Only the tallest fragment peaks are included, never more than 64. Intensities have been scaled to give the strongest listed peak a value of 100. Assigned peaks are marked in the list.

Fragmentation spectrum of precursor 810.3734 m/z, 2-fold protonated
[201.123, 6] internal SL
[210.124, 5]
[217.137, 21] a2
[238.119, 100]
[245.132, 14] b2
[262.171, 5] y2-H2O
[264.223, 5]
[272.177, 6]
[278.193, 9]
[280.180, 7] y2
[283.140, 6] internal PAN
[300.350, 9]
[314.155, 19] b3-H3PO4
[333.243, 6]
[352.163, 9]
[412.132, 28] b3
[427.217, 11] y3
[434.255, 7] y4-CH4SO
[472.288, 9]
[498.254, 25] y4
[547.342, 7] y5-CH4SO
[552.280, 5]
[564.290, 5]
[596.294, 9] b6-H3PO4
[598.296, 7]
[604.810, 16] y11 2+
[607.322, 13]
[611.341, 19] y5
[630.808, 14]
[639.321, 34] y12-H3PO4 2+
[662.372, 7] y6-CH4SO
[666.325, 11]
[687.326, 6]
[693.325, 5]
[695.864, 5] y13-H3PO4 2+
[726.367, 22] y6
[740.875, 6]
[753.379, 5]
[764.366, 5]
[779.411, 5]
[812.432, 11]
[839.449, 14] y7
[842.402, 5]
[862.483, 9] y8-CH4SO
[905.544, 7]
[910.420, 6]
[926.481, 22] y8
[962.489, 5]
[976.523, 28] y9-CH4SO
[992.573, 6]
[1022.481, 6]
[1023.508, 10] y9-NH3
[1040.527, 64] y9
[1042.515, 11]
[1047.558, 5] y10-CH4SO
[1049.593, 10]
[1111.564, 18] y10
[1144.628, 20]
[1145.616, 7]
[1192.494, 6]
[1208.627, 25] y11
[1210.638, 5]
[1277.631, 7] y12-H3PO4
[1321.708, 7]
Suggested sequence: MLS[Phospho]PANSLDIAM[Oxidation]EK[Label:2H(4)] 0.99
Mods: phosphorylation on S3, oxidation on M12 and a SILAC label on K14
Elemental formula: C64H107[2H]4N16O26PS2
Precursor mass error: +2.3 ppm
Matched intensity: 57%
Bonds covered: 11 of 13
Species: Homo sapiens
Order not fixed by the main ion series: M1-L2, E13-K14

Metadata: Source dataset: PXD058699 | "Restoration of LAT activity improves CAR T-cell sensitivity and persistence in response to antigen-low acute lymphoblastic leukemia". Sample organism: Homo sapiens. Sample details: strain: Jurkat (CD22BBz CAR clone) co-incubated with NALM6; material: cells; time: 15 min co-incubation; extract: phosphopeptides (TiO2 and Fe-NTA enrichment); fraction: high pH fraction 11. Proteins were cut into peptides with trypsin. Tandem mass spectra were obtained on Q Exactive HF-X by means of HCD fragmentation.